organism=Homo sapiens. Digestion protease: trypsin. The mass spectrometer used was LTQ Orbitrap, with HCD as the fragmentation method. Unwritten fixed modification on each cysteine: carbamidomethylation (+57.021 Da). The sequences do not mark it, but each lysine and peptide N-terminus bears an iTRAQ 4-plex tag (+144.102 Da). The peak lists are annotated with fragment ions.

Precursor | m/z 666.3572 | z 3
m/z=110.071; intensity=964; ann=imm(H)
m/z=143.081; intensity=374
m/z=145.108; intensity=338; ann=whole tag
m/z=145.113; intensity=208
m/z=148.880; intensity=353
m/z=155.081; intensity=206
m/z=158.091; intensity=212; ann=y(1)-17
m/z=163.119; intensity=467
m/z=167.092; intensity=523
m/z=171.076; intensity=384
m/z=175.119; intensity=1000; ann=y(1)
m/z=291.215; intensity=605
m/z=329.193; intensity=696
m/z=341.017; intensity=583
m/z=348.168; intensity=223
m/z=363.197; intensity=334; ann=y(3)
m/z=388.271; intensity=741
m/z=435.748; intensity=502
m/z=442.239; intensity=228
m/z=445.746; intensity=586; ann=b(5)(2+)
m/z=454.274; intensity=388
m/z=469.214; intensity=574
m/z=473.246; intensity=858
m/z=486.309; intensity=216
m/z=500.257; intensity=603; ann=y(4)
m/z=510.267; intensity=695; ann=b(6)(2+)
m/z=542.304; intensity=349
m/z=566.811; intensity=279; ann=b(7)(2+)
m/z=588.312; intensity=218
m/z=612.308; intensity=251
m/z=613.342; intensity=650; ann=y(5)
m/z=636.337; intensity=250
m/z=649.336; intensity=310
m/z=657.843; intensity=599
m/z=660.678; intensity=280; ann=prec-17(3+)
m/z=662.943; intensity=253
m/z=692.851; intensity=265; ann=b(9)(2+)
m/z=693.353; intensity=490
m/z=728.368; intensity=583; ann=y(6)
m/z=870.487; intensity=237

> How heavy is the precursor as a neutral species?
Neutral mass: 1996.050 Da; formula: (m/z − 1.00728) × 3.

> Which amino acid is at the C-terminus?
That is arginine (R).

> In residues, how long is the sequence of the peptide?
14 residues in total.

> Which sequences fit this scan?
SKEEQELHDIHSTR
Posterior probability: 0.90